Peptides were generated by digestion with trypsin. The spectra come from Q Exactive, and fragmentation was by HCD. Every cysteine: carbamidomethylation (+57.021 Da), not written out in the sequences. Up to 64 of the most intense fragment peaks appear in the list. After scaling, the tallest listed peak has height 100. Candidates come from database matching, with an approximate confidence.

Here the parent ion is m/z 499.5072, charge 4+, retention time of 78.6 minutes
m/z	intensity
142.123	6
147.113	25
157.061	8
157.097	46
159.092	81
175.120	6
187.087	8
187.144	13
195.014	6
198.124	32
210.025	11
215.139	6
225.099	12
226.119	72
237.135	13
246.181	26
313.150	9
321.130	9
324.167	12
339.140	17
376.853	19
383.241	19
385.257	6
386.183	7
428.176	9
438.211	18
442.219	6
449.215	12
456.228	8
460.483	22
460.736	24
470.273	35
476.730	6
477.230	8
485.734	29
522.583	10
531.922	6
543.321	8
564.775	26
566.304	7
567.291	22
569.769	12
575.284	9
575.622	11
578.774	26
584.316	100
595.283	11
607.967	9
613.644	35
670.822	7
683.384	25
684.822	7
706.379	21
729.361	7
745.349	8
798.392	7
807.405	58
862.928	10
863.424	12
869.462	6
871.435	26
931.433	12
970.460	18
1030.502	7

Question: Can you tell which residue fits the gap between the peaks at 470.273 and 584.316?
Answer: Delta = 114.043; match: asparagine (N) (residue mass 114.043).

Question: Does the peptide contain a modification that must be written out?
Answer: No modifications to list.

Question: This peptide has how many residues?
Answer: Peptide length = 18 residues.

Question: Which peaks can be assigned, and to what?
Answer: 147.11 = y1 +K | 246.18 = y2 +V | 383.24 = y3 +H | 470.27 = y4 +S | 584.32 = y5 +N | 683.38 = y6 +V | 869.46 = y7 +W | 706.38 = y12++ | 807.41 = y14++ +SD | 871.44 = y15++ +Q | 613.64 = y16+++ +P | 460.48 = y16++++ | 157.10 = b2 +GV | 566.30 = y5-H2O | 567.29 = y5-NH3 | 862.93 = y15-NH3++ | 198.12 = PQ-CO internal | 225.10 = SH internal | 226.12 = PQ internal | 237.14 = HV internal | 313.15 = PQS internal | 321.13 = NSH-H2O internal | 324.17 = SHV internal | 339.14 = NSH internal | 428.18 = PQSD internal | 438.21 = VNSH internal | 159.09 = imm W | 460.74 = y16++++ isotope | 863.42 = y15-NH3++ isotope

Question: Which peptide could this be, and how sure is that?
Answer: GVPQSDGERLSWVNSHVK (near certain, 99%)